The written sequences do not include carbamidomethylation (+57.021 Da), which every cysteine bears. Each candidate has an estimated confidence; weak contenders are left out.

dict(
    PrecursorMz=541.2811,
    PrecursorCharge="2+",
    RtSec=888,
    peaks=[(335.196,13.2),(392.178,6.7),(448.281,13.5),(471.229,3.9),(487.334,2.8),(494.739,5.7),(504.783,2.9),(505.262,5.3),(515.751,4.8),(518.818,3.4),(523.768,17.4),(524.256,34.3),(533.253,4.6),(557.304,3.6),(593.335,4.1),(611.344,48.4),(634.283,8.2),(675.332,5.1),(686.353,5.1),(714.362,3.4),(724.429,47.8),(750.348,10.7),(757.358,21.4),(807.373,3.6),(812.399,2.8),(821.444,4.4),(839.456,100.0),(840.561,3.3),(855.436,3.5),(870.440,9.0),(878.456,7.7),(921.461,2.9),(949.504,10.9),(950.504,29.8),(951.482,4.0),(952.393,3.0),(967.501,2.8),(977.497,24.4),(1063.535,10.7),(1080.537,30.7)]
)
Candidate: NQDLYLSTK
Estimated probability: 99%
Mods: none
Calculated monoisotopic mass: 1080.5451 Da
Mass error: +2.3 ppm
Explained intensity: 54%
Backbone bonds with an ion: 6 of 8
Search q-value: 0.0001
Observed mass: 1080.548 Da
Annotated peaks:
335.196 y3
448.281 y4
471.229 b4
593.335 y5-18
611.344 y5
634.283 b5
724.429 y6
821.444 y7-18
839.456 y7
949.504 y8-18
950.504 y8-17
967.501 y8

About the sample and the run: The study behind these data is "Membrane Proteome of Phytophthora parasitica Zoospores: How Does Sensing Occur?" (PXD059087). Source species: Phytophthora nicotianae. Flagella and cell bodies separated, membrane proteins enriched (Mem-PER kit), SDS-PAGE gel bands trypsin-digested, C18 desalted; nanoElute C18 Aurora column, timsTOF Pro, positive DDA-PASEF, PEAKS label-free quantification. Sample details: material: zoospore flagella membrane fraction; time: zoospore stage; medium: V8 liquid medium, then 2% water agar for 7 days, zoospores released in water; extract: membrane-enriched (Mem-PER), SDS-PAGE gel band in-gel tryptic digest. Proteolytic enzyme: trypsin. MS used: timsTOF Pro.